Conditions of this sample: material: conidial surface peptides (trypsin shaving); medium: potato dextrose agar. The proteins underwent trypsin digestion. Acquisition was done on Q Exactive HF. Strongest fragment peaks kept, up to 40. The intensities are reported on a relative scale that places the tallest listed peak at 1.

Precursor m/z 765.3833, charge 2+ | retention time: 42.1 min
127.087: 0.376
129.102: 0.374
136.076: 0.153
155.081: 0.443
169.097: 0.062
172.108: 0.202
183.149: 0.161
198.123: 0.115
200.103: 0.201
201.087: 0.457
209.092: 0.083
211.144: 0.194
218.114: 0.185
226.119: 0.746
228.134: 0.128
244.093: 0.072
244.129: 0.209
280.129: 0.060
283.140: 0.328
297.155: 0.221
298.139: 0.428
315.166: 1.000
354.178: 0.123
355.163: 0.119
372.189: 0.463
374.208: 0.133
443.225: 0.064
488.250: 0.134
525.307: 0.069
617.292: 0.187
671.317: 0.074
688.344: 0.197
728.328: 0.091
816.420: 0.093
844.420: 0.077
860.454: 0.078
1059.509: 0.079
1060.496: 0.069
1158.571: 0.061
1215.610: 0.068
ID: DKAPLYNEAGVGPQA [firm]
Formula: C67H104N18O23
Calculated monoisotopic mass: 1528.7522 Da
Intensity explained: 81%
Bonds covered: 7 of 14
Measured neutral mass: 1528.752 Da
Termini: one end was not made by the enzyme
Order taken from the database: D1-K2, P4-L5, Y6-G10, Q14-A15
Identified fragments:
127.087: 0.376 "internal-GP-CO"
129.102: 0.374 "unknown"
136.076: 0.153 "immonium Y"
155.081: 0.443 "internal-GP"
169.097: 0.062 "internal-AP"
172.108: 0.202 "unknown"
183.149: 0.161 "internal-PL-CO"
198.123: 0.115 "unknown"
200.103: 0.201 "y2-H2O+"
201.087: 0.457 "y2-NH3+"
209.092: 0.083 "unknown"
211.144: 0.194 "internal-PL"
218.114: 0.185 "y2+"
226.119: 0.746 "b2-H2O+"
228.134: 0.128 "internal-AGV"
244.093: 0.072 "internal-NE"
244.129: 0.209 "b2+"
280.129: 0.060 "unknown"
283.140: 0.328 "internal-GPQ"
297.155: 0.221 "b3-H2O+"
298.139: 0.428 "b3-NH3+"
315.166: 1.000 "b3+"
354.178: 0.123 "y4-H2O+"
355.163: 0.119 "y4-NH3+"
372.189: 0.463 "y4+"
374.208: 0.133 "internal-PLY"
443.225: 0.064 "unknown"
488.250: 0.134 "internal-PLYN"
525.307: 0.069 "b5+"
617.292: 0.187 "internal-PLYNE"
671.317: 0.074 "unknown"
688.344: 0.197 "unknown"
728.328: 0.091 "unknown"
816.420: 0.093 "unknown"
844.420: 0.077 "unknown"
860.454: 0.078 "unknown"
1059.509: 0.079 "b10+"
1060.496: 0.069 "unknown"
1158.571: 0.061 "b11+"
1215.610: 0.068 "b12+"